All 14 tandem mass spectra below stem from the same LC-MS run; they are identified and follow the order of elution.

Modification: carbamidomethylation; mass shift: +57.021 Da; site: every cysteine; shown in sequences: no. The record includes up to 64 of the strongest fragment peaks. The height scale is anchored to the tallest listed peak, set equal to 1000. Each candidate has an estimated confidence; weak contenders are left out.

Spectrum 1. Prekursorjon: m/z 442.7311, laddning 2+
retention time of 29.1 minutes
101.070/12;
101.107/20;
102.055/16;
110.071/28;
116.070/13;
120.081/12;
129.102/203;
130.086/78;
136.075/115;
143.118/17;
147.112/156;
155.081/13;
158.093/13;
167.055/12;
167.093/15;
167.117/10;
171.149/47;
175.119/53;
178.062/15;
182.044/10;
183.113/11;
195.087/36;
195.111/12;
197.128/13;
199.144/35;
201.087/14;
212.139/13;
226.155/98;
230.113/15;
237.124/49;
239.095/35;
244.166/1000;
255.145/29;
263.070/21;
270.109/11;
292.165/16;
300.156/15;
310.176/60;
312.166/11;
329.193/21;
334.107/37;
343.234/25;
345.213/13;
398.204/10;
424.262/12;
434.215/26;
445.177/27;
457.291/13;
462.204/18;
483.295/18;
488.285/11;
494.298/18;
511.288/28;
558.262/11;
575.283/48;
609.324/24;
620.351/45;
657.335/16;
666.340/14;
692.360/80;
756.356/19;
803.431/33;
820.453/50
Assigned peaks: 147.112 -> y1, 310.176 -> y2, 494.298 -> y4, 609.324 -> y5, 756.356 -> y6, 462.204 -> b4, 575.283 -> b5, 129.102 -> y1-H2O, 130.086 -> y1-NH3, 292.165 -> y2-H2O, 692.360 -> y6-CH4SO, 212.139 -> b2-CH4SO, 398.204 -> b4-CH4SO, 445.177 -> b4-NH3, 511.288 -> b5-CH4SO, 558.262 -> b5-NH3, 101.107 -> a1, 434.215 -> parent-NH3++, 300.156 -> int DAL, 334.107 -> int M[Oxidation]DA, 136.075 -> imm Y
Call: KM[Oxidation]DALYK, probability 0.99
Elemental formula: C39H65N9O12S
Calculated mass: 883.4473 Da
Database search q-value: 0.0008
Protein: succinate dehydrogenase (g.20517, A0A1B6EZ12)

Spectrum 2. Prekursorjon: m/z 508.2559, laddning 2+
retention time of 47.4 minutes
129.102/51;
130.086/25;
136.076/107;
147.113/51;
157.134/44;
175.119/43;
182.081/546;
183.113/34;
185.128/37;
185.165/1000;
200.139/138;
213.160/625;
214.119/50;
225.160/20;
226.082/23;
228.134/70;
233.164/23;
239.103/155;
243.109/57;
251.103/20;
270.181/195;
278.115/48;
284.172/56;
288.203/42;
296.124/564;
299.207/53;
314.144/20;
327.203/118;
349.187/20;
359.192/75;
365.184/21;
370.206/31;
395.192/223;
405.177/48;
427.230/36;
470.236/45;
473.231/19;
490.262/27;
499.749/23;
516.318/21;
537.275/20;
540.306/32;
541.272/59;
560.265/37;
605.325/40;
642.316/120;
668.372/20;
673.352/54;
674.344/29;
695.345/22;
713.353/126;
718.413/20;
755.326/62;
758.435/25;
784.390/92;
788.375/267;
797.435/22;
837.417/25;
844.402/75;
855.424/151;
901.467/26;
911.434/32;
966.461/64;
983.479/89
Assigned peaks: 147.113 -> y1, 359.192 -> y3, 473.231 -> y4, 560.265 -> y5, 673.352 -> y6, 788.375 -> y7, 901.467 -> y8, 228.134 -> b2, 129.102 -> y1-H2O, 130.086 -> y1-NH3, 200.139 -> a2, 499.749 -> parent-NH3++
Call: NLDLSNPDK, probability 0.90
Elemental formula: C42H70N12O17
Calculated mass: 1014.4982 Da
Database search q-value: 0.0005
Protein: Uncharacterized protein (g.12132, A0A1B6EU44)

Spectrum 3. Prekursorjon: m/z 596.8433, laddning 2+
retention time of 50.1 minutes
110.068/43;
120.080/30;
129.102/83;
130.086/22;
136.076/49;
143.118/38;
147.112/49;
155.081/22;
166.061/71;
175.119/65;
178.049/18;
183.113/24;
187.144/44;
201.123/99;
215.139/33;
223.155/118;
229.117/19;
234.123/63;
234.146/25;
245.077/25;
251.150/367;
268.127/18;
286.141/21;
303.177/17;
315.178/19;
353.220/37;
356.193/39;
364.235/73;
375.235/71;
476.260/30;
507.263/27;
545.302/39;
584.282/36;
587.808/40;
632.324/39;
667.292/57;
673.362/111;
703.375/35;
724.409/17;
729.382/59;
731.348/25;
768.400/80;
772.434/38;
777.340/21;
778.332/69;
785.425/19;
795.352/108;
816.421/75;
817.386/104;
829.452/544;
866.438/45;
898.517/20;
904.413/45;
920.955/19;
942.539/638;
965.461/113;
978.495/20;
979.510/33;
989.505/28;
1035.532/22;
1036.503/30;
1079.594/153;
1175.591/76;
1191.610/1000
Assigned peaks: 175.119 -> y1, 545.302 -> y5, 673.362 -> y6, 772.434 -> y7, 829.452 -> y8, 942.539 -> y9, 1079.594 -> y10, 251.150 -> b2, 364.235 -> b3, 356.193 -> y3-NH3, 223.155 -> a2
Call: LHIGVQATPTR, probability 0.99
Elemental formula: C52H89N17O15
Calculated mass: 1191.6724 Da
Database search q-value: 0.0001
Protein: Cilia- and flagella-associated protein 206 (g.25793, A0A1B6G3D0)
Likely also present: RGVYPEDSLR/2 at m/z 596.31, with 375.235 -> y3, 476.260 -> b4, 817.386 -> b7, 904.413 -> b8, 978.495 -> y8

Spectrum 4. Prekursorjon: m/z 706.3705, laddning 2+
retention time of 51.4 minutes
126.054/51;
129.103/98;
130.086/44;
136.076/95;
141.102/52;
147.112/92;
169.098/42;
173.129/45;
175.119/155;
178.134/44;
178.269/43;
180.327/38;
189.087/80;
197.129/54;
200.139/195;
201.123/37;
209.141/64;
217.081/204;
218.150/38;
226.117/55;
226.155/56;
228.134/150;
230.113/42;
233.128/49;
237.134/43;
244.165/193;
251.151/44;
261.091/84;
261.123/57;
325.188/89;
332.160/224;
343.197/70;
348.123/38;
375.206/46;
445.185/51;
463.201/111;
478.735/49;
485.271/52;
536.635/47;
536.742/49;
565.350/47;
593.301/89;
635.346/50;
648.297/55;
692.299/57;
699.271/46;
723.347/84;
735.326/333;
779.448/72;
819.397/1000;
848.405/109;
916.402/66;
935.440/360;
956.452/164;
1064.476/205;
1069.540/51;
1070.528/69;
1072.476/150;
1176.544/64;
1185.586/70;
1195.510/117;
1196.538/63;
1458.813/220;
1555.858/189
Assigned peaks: 175.119 -> y1, 593.301 -> y5, 819.397 -> y7, 956.452 -> y8, 478.735 -> y8++, 1069.540 -> y9, 343.197 -> b3, 197.129 -> b2-H2O, 325.188 -> b3-H2O, 136.076 -> imm Y
Call: ITQLHPEYTGPR, probability 0.90
Elemental formula: C63H98N18O19
Calculated mass: 1410.7256 Da
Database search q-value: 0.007

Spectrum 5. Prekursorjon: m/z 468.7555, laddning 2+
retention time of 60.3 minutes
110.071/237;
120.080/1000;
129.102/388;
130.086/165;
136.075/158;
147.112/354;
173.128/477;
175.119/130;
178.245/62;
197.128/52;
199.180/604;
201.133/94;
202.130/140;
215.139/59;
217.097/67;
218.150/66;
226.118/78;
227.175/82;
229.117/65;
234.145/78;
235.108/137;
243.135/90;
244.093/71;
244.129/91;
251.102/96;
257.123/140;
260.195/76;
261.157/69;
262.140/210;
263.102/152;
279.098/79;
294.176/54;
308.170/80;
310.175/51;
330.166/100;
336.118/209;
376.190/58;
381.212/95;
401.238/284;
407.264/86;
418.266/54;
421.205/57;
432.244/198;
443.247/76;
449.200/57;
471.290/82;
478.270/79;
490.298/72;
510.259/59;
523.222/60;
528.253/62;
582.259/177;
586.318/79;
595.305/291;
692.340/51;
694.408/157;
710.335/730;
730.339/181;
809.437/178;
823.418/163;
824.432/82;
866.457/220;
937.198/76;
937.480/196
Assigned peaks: 147.112 -> y1, 262.140 -> y2, 432.244 -> y4, 595.305 -> y5, 710.335 -> y6, 823.418 -> y7, 227.175 -> b2, 129.102 -> y1-H2O, 130.086 -> y1-NH3, 244.129 -> y2-H2O, 199.180 -> a2, 336.118 -> int DYG, 449.200 -> int IDYG, 136.075 -> imm Y
Call: LIDYGLDK, probability 0.99
Elemental formula: C43H69N9O14
Calculated mass: 935.4964 Da
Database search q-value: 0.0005
Likely also present: AGDSSLFIK/2 at m/z 469.25, with 244.093 -> b3, 260.195 -> y2, 407.264 -> y3, 694.408 -> y6, 809.437 -> y7, 866.457 -> y8

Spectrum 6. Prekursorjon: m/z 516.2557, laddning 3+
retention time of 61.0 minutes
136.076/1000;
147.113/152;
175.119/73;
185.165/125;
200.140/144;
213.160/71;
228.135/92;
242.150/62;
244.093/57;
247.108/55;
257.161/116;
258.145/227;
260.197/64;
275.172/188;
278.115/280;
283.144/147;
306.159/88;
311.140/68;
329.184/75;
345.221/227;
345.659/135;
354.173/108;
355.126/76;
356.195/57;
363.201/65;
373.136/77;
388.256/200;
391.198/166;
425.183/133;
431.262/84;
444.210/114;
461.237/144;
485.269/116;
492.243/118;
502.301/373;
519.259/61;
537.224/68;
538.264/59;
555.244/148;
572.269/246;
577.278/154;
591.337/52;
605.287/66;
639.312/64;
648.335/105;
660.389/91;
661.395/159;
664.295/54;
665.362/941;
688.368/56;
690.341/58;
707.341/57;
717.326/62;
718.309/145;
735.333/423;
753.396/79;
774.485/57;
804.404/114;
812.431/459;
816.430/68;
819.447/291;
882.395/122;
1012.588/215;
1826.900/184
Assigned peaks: 147.113 -> y1, 275.172 -> y2, 388.256 -> y3, 502.301 -> y4, 665.362 -> y5, 812.431 -> y6, 200.140 -> b2, 329.184 -> b3, 444.210 -> b4, 572.269 -> b5, 735.333 -> b6, 882.395 -> b7, 257.161 -> y2-H2O, 258.145 -> y2-NH3, 485.269 -> y4-NH3, 648.335 -> y5-NH3, 555.244 -> b5-NH3, 717.326 -> b6-H2O, 718.309 -> b6-NH3, 707.341 -> a6, 228.135 -> int NL, 242.150 -> int LQ, 244.093 -> int DQ, 278.115 -> int YN, 283.144 -> int YF-CO, 311.140 -> int YF, 355.126 -> int EDQ-H2O, 356.195 -> int NLQ, 373.136 -> int EDQ, 391.198 -> int YNL, 425.183 -> int FYN, 519.259 -> int YNLQ, 538.264 -> int FYNL, 136.076 -> imm Y
Call: AKEDQYFYNLQK, probability 0.99
Elemental formula: C71H103N17O22
Calculated mass: 1545.7464 Da
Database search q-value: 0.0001
Protein: ATPase family AAA domain-containing protein (g.10836, A0A1B6FWS5)

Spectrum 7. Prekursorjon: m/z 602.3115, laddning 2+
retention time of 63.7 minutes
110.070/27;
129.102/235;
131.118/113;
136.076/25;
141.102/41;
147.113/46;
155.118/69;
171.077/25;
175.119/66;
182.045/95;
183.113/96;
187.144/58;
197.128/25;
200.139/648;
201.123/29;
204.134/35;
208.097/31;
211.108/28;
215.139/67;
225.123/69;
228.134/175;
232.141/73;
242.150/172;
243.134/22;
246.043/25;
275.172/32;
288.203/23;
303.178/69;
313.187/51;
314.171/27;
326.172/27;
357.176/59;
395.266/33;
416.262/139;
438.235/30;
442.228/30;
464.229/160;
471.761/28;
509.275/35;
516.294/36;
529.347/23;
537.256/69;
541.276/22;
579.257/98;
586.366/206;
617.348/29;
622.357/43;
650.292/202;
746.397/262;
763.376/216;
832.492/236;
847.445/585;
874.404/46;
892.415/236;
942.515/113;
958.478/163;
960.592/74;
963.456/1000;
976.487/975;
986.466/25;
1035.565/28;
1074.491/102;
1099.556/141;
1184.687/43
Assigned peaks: 175.119 -> y1, 232.141 -> y2, 303.178 -> y3, 416.262 -> y4, 529.347 -> y5, 586.366 -> y6, 746.397 -> y7, 847.445 -> y8, 976.487 -> y9, 228.134 -> b2, 357.176 -> b3, 958.478 -> y9-H2O, 211.108 -> b2-NH3, 200.139 -> a2, 242.150 -> int LAG
Call: NIETCGILAGR, probability 0.99
Elemental formula: C49H86N16O17S
Calculated mass: 1202.6078 Da
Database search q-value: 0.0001
Protein: MPN domain-containing protein (g.22232, A0A1B6G315)
Likely also present: EIKPILAYAGK/2 at m/z 601.86, with 147.113 -> y1, 204.134 -> y2, 243.134 -> b2, 275.172 -> y3, 438.235 -> y4, 509.275 -> y5, 622.357 -> y6, 832.492 -> y8, 960.592 -> y9

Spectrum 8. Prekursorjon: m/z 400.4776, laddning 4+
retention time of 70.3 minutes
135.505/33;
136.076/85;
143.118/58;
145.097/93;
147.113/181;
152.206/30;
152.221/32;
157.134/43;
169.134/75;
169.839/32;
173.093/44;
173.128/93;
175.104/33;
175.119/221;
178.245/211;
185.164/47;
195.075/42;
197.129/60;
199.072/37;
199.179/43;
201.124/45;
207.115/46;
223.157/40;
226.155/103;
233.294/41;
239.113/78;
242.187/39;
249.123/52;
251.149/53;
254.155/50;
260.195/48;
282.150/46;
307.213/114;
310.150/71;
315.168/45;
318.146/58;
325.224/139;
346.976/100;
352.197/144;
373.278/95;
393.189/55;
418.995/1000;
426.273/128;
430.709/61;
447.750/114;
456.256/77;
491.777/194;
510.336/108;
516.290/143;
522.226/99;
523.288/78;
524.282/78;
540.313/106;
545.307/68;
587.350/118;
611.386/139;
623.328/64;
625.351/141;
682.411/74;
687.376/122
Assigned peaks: 147.113 -> y1, 260.195 -> y2, 373.278 -> y3, 510.336 -> y4, 611.386 -> y5, 682.411 -> y6, 226.155 -> b2, 325.224 -> b3, 426.273 -> b4, 540.313 -> b5, 687.376 -> b6, 242.187 -> y2-H2O, 447.750 -> y8-H2O++, 307.213 -> b3-H2O, 523.288 -> b5-NH3, 310.150 -> int ATH, 315.168 -> int VTN, 352.197 -> int THL
Call: KPVTNFETATHLLK, probability 0.99
Elemental formula: C73H119N19O21
Calculated mass: 1597.8828 Da
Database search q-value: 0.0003
Protein: Amino acid transporter transmembrane domain-containing protein (g.17538, A0A1B6GB63)

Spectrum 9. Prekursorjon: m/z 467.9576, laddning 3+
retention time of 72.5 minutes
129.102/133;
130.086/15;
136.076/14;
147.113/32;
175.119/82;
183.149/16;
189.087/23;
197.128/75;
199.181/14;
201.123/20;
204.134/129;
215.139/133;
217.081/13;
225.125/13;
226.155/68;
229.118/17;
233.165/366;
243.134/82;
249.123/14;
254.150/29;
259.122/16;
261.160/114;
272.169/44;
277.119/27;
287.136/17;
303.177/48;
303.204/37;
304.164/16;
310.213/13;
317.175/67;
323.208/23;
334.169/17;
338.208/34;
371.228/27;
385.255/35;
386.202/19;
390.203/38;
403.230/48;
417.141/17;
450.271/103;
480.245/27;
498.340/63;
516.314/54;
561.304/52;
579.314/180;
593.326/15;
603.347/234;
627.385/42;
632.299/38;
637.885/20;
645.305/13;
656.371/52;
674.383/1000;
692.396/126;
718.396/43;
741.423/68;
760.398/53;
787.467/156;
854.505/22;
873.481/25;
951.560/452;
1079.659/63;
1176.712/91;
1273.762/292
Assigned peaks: 175.119 -> y1, 272.169 -> y2, 385.255 -> y3, 498.340 -> y4, 627.385 -> y5, 741.423 -> y6, 854.505 -> y7, 951.560 -> y8, 1079.659 -> y9, 1176.712 -> y10, 1273.762 -> y11, 226.155 -> b2, 323.208 -> b3
Call: KPPKPLNELLPR, probability 0.99
Elemental formula: C65H112N18O16
Calculated mass: 1400.8504 Da
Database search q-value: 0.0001
Likely also present: FLASLVER/2 at m/z 467.77, with 261.160 -> b2, 304.164 -> y2, 403.230 -> y3, 516.314 -> y4, 603.347 -> y5, 674.383 -> y6, 787.467 -> y7

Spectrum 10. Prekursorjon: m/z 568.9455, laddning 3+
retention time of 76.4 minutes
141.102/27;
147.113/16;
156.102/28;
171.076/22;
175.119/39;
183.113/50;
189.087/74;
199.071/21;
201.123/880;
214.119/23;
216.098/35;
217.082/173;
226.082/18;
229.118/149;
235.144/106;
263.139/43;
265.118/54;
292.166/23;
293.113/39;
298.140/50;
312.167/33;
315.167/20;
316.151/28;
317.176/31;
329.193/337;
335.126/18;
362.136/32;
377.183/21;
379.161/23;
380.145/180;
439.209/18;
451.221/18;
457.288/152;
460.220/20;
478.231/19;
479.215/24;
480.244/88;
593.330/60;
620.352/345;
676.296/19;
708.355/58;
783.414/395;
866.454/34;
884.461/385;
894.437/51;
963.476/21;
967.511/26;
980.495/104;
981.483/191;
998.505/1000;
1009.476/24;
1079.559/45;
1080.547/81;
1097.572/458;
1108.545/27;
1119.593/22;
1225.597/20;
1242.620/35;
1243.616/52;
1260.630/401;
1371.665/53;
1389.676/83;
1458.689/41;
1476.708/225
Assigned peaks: 175.119 -> y1, 329.193 -> y3, 457.288 -> y4, 620.352 -> y5, 783.414 -> y6, 884.461 -> y7, 998.505 -> y8, 1097.572 -> y9, 1260.630 -> y10, 1389.676 -> y11, 1476.708 -> y12, 229.118 -> b2, 316.151 -> b3, 312.167 -> y3-NH3, 866.454 -> y7-H2O, 980.495 -> y8-H2O, 981.483 -> y8-NH3, 1079.559 -> y9-H2O, 1080.547 -> y9-NH3, 1242.620 -> y10-H2O, 1243.616 -> y10-NH3, 1371.665 -> y11-H2O, 1458.689 -> y12-H2O, 298.140 -> b3-H2O, 201.123 -> a2, 189.087 -> int SE-CO, 199.071 -> int SE-H2O, 214.119 -> int VN, 216.098 -> int NT, 217.082 -> int SE, 235.144 -> int YV-CO, 263.139 -> int YV, 265.118 -> int TY, 292.166 -> int YK, 293.113 -> int EY, 315.167 -> int VNT, 362.136 -> int SEY-H2O, 377.183 -> int YVN, 379.161 -> int NTY, 380.145 -> int SEY, 478.231 -> int YVNT, 479.215 -> int SEYV
Call: DLSEYVNTYYKPGR, probability 0.99
Elemental formula: C77H113N19O25
Calculated mass: 1703.8155 Da
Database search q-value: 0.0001
Protein: Mitochondrial-processing peptidase subunit beta (g.26414, A0A1B6GLP2)
Likely also present: ENWDIGFEK/2 at m/z 569.26, with 147.113 -> y1, 480.244 -> y4, 593.330 -> y5, 708.355 -> y6, 894.437 -> y7

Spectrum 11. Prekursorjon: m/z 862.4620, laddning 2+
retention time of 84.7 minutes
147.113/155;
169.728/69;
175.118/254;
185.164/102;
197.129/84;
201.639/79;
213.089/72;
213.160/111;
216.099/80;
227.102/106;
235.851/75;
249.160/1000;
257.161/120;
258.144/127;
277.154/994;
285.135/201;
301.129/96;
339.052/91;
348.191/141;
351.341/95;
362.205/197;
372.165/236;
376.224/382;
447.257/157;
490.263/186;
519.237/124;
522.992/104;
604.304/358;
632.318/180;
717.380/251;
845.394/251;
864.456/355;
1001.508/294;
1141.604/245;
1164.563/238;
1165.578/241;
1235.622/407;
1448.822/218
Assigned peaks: 147.113 -> y1, 362.205 -> y3, 490.263 -> y5, 604.304 -> y6, 717.380 -> y7, 864.456 -> y8, 1001.508 -> y9, 1164.563 -> y10, 1235.622 -> y11, 277.154 -> b2, 376.224 -> b3, 257.161 -> y2-H2O, 258.144 -> y2-NH3, 249.160 -> a2, 185.164 -> int IV-CO, 213.160 -> int IV, 216.099 -> int SQ, 285.135 -> int HF, 301.129 -> int YH, 348.191 -> int IAY, 372.165 -> int AYH, 447.257 -> int VIAY, 519.237 -> int AYHF
Call: YIVIAYHFLNGASQK, probability 0.99
Elemental formula: C82H122N20O21
Calculated mass: 1722.9093 Da
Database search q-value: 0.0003
Protein: MICOS complex subunit (g.16532, A0A1B6GI54)

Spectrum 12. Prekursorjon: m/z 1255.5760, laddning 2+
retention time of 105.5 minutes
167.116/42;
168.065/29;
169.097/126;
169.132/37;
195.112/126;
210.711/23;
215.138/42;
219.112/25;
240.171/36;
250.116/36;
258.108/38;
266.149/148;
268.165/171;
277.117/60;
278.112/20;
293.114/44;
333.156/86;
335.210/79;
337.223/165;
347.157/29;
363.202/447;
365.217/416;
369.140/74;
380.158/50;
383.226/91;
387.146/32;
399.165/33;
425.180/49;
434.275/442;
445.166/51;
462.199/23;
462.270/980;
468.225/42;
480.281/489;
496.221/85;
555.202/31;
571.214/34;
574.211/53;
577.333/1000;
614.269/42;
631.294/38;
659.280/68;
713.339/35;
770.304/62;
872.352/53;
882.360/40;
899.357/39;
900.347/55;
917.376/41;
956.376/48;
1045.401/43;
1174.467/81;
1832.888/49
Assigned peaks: 215.138 -> y2, 383.226 -> y4, 480.281 -> y5, 577.333 -> y6, 219.112 -> b2, 333.156 -> b3, 496.221 -> b4, 659.280 -> b5, 917.376 -> b7, 1174.467 -> b9, 268.165 -> y3-H2O, 365.217 -> y4-H2O, 770.304 -> b6-H2O, 899.357 -> b7-H2O, 900.347 -> b7-NH3, 468.225 -> a4, 266.149 -> int PPA, 363.202 -> int PPPA, 425.180 -> int FNY, 462.270 -> int PPPAV
Call: AFNYYEEQEGEFETPVPPPAVP, probability 0.90
Elemental formula: C117H160N24O38
Calculated mass: 2509.1325 Da
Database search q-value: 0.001
Protein: NAD-dependent epimerase/dehydratase domain-containing protein (g.19243, A0A1B6ETV5)

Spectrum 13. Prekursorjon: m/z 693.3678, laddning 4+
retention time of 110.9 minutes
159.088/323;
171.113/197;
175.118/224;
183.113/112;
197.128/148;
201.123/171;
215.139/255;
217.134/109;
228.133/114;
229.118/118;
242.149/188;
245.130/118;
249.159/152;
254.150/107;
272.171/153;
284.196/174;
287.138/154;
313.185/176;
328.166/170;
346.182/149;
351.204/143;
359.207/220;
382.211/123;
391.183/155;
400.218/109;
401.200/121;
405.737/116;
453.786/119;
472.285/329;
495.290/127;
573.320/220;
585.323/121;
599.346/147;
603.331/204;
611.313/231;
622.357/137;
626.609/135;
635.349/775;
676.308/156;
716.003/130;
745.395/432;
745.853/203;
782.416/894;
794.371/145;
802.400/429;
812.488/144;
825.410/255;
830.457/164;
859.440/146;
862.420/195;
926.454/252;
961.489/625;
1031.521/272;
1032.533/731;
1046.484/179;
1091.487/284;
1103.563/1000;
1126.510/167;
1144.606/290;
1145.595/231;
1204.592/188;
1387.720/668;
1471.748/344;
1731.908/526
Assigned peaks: 351.204 -> y3, 611.313 -> y5, 825.410 -> y7, 926.454 -> y8, 1031.521 -> b9, 1144.606 -> b10, 382.211 -> b10+++, 745.395 -> b13++, 1731.908 -> b15, 1471.748 -> b13-H2O
Call: KVTEHEIGHLPFTIEITDVLM[Oxidation]FGK, probability 0.90
Elemental formula: C127H200N30O37S
Calculated mass: 2769.4411 Da
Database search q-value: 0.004
Protein: Beta-glucuronidase (g.39279, A0A1B6FKQ2)

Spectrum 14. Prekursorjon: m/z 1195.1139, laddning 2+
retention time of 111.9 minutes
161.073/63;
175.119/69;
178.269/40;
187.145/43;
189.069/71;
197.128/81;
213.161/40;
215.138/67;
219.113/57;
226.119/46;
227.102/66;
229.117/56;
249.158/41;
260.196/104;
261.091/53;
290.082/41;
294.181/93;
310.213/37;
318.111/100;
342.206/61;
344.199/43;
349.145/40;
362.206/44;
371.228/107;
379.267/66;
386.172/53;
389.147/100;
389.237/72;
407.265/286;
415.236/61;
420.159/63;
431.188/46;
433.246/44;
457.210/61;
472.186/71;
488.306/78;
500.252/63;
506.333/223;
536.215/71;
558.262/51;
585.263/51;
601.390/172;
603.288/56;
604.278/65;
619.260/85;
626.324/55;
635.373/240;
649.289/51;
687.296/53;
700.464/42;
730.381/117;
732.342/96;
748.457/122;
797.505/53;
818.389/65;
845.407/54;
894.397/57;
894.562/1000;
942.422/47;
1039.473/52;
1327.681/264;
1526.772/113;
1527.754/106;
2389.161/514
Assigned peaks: 260.196 -> y2, 389.237 -> y3, 488.306 -> y4, 601.390 -> y5, 700.464 -> y6, 797.505 -> y7, 894.562 -> y8, 1327.681 -> y12, 1526.772 -> y14, 189.069 -> b2, 318.111 -> b3, 389.147 -> b4, 536.215 -> b5, 649.289 -> b6, 371.228 -> y3-H2O, 732.342 -> b7-H2O, 845.407 -> b8-H2O, 161.073 -> a2, 187.145 -> int LT-CO, 197.128 -> int PV, 213.161 -> int VL, 215.138 -> int LT, 219.113 -> int AF, 227.102 -> int EP, 229.117 -> int VE, 261.091 -> int ME, 294.181 -> int PPV, 310.213 -> int PVL, 362.206 -> int FLT, 407.265 -> int PPVL, 506.333 -> int PPVLV, 635.373 -> int PPVLVE
Call: GMEAFLTIAQGSCEPPVLVELK, probability 0.99
Elemental formula: C106H173N25O33S2
Calculated mass: 2388.2069 Da
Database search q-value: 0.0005
Protein: Cytosol aminopeptidase domain-containing protein (g.27273, A0A1B6GLC1)

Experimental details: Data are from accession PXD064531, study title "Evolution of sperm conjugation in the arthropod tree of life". The sample: organism: Cuerna striata; material: spermatostyles (pooled from several males); extract: SDS-PAGE gel slice, in-gel tryptic digest; fraction: gel slice 3. Proteolysis was carried out with trypsin. Analysis was carried out on Orbitrap Fusion Lumos.